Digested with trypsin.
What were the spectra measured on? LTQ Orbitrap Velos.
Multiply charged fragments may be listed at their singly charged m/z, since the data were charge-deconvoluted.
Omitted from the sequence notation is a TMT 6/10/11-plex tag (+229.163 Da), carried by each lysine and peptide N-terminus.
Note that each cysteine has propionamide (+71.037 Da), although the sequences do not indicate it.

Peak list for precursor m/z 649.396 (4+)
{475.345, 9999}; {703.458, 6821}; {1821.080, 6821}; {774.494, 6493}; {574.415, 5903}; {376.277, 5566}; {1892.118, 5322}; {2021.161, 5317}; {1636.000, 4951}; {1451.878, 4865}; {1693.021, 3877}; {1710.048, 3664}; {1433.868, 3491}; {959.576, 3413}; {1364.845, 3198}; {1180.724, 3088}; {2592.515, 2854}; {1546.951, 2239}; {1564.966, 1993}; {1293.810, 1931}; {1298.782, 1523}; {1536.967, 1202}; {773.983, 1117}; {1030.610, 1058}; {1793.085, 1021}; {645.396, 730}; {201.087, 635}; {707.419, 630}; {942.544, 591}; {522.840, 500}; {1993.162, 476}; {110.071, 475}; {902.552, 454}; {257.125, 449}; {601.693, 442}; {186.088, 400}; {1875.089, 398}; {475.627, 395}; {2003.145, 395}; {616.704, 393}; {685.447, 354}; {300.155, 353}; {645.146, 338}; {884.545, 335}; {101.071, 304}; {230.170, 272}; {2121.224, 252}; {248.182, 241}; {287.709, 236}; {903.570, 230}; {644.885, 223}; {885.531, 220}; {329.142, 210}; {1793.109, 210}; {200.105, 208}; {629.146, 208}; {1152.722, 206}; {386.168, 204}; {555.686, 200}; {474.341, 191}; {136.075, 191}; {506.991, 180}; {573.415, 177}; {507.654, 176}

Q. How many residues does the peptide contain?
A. It contains 19 residues.

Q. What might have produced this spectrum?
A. KGNTALHIASLAGQAEVVK
Confidence: almost certain, 99%

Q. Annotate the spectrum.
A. {"y2": 475.345, "y4": 703.458, "b14": 1821.080, "y5": 774.494, "y3": 574.415, "y1": 376.277, "b15": 1892.118, "b16": 2021.161, "b12": 1636.000, "b10": 1451.878, "b13": 1693.021, "b10-18": 1433.868, "y7": 959.576, "b9": 1364.845, "b7": 1180.724, "b11-18": 1546.951, "b11": 1564.966, "b8": 1293.810, "a11": 1536.967, "b11-18^2+": 773.983, "y8": 1030.610, "a14": 1793.085, "prec-17^4+ isotope": 645.396, "int. AE": 201.087, "b17^3+": 707.419, "y7-17": 942.544, "a16": 1993.162, "imm. H": 110.071, "y6": 902.552, "int. AGQ": 257.125, "int. GQ": 186.088, "b15-17": 1875.089, "b16-18": 2003.145, "y4-18": 685.447, "int. AEV": 300.155, "prec-17^4+": 645.146, "y6-18": 884.545, "imm. Q": 101.071, "whole tag": 230.170, "y3^2+": 287.709, "y6-17": 885.531, "int. QA": 200.105, "a7": 1152.722, "int. GQAE": 386.168}

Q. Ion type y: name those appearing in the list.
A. y1, y2, y3, y4, y5, y6, y7 and y8.